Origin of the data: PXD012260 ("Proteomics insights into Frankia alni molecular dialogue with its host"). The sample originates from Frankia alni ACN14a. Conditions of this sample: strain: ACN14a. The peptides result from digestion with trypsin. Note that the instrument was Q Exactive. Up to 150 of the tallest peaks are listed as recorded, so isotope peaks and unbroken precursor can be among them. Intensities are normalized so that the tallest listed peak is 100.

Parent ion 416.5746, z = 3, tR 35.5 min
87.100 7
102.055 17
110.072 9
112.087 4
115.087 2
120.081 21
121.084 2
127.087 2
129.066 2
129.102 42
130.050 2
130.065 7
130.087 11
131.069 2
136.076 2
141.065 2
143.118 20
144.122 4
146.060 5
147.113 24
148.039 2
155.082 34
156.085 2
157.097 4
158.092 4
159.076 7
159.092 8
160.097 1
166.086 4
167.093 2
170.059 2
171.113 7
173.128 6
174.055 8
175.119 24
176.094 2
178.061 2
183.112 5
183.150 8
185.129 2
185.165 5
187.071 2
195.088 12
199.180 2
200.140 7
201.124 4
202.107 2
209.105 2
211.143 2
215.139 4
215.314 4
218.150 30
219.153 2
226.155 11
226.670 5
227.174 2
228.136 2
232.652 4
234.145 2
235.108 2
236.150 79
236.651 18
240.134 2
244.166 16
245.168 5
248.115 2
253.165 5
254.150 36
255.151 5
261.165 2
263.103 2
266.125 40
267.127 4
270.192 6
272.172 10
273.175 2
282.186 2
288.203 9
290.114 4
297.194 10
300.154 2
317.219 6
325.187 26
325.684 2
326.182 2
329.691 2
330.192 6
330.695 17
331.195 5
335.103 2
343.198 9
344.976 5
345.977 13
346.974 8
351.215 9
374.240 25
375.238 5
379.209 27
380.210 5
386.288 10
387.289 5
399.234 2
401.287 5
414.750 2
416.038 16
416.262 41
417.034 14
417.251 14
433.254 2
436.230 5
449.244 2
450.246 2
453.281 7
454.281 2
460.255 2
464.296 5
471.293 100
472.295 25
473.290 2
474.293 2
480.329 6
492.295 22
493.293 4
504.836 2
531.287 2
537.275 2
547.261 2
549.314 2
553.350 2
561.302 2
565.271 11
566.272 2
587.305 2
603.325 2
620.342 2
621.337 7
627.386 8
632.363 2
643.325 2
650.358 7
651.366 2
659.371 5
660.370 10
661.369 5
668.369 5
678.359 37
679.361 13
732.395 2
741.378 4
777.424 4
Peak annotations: 147.113 is y1 | 218.150 is y2 | 317.219 is y3 | 374.240 is y4 | 471.293 is y5 | 236.150 is y5++ | 627.386 is y7 | 195.088 is b2 | 266.125 is b3 | 379.209 is b4 | 492.295 is b5 | 621.337 is b6 | 678.359 is b7 | 777.424 is b8 | 129.102 is y1-H2O | 130.087 is y1-NH3 | 200.140 is y2-H2O | 201.124 is y2-NH3 | 248.115 is b3-H2O | 603.325 is b6-H2O | 167.093 is a2 | 351.215 is a4 | 464.296 is a5 | 650.358 is a7 | 127.087 is int PG-CO | 143.118 is int VA-CO | 155.082 is int PG | 157.097 is int GV | 159.076 is int EG-CO | 171.113 is int VA | 185.129 is int AL | 187.071 is int EG | 199.180 is int LL-CO | 209.105 is int HA | 227.174 is int LL | 228.136 is int GVA | 254.150 is int GVP | 300.154 is int LEG | 325.187 is int PGVA | 102.055 is E immonium | 110.072 is H immonium | 144.122 is int VA-CO 13C | 156.085 is int PG 13C | 219.153 is y2 13C | 236.651 is y5++ 13C | 255.151 is int GVP 13C | 267.127 is b3 13C | 380.210 is b4 13C | 472.295 is y5 13C | 651.366 is a7 13C | 679.361 is b7 13C
Assignment: GHALLEGVPGVAK
Confidence in the match: 0.99
Other contenders: none
Modified residues: none
Theoretical neutral mass: 1246.7034 Da
Intensity explained: 59%
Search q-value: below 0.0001
Protein: Regulatory protein (FRAAL1298, Q0RR63)
Species: Frankia alni
Precursor neutral mass: 1246.702 Da